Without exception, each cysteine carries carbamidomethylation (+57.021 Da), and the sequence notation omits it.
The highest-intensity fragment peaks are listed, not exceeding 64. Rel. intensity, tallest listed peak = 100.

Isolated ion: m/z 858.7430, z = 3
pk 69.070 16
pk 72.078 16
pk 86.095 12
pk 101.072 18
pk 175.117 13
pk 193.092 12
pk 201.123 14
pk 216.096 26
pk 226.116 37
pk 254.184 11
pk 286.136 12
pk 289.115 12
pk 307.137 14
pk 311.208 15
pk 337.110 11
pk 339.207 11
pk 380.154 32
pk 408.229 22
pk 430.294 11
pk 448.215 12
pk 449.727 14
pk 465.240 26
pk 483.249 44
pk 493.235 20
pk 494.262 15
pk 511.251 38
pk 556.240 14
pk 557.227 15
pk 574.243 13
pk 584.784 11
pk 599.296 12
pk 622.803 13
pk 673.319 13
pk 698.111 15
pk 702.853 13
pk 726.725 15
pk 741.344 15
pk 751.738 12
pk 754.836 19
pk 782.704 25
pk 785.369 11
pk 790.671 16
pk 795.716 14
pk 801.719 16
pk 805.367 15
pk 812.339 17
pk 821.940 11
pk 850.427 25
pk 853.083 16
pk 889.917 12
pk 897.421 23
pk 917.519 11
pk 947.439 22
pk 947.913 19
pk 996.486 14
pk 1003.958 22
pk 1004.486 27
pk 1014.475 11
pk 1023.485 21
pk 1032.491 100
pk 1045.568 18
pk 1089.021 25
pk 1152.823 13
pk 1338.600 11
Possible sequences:
1) GDGPAIGIDLGTTYSCVGVWQHDR, 90%
Modified residues: only the fixed ones; Formula: C111H168N32O37S; Intensity explained: 37%; Backbone bonds with an ion: 9 of 23; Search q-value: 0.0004; Protein match: Heat shock cognate 70 kDa protein (L484_025201, W9RUB0); Location: 5-28; Measured neutral mass: 2573.207 Da; Stretches of unproven order: G1-A5, L10-C16, G18-V19, W20-D23
Labelled peaks: y1 175.117 | y5 741.344 | y7 897.421 | y8 996.486 | y15^2+ 889.917 | y16^2+ 947.439 | y17^2+ 1003.958 | y18^2+ 1032.491 | y19^2+ 1089.021 | b6 511.251 | y18-H2O^2+ 1023.485 | b5-H2O 380.154 | b6-H2O 493.235 | internal GPA 226.116 | V immonium 72.078 | L/I immonium 86.095 | Q immonium 101.072

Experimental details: organism=Morus alba. Proteins were subjected to digestion with trypsin. The measurements used 6550 iFunnel Q-TOF LC/MS as the mass spectrometer and CID for fragmentation.